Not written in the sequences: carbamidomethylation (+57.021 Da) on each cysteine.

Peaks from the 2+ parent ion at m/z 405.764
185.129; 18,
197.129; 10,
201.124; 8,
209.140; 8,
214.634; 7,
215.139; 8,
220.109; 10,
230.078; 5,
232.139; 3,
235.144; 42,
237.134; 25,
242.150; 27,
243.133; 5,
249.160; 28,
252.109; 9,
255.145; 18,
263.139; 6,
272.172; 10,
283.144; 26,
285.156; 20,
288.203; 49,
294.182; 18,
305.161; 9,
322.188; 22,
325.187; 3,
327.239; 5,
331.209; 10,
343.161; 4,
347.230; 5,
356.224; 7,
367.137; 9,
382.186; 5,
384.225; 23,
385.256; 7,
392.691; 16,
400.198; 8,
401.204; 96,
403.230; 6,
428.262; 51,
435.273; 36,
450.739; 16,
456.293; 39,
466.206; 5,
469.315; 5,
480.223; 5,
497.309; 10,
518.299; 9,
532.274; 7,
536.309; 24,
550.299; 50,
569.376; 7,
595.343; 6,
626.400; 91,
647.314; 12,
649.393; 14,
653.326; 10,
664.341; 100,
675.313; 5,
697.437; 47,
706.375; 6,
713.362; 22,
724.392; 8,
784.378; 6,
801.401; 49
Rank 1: LAGLALPR (prob. 0.99)
Mods: none; Chemical formula: C37H67N11O9; Monoisotopic mass: 809.5123 Da; Share of listed intensity explained: 21%; Cleavages seen: 6 of 7; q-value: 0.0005; Protein's organism: Homo sapiens; Order taken from the database: P7-R8
Fragment assignments:
626.40: y6
697.44: y7
456.29: y4
242.15: b3
255.15: y2-NH3
185.13: b2
272.17: y2
385.26: y3
569.38: y5
Apparently also in the isolation window: FYVHNDIFR, charge 3, m/z 404.21; its peaks: y2 322.19, y3 435.27, y4 550.30, y5 664.34, y6 801.40

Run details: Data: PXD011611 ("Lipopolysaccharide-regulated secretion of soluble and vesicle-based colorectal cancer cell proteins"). The sample was obtained from Homo sapiens. Sample details: health: colorectal cancer. Digestion: trypsin. Measured on Q Exactive (HCD).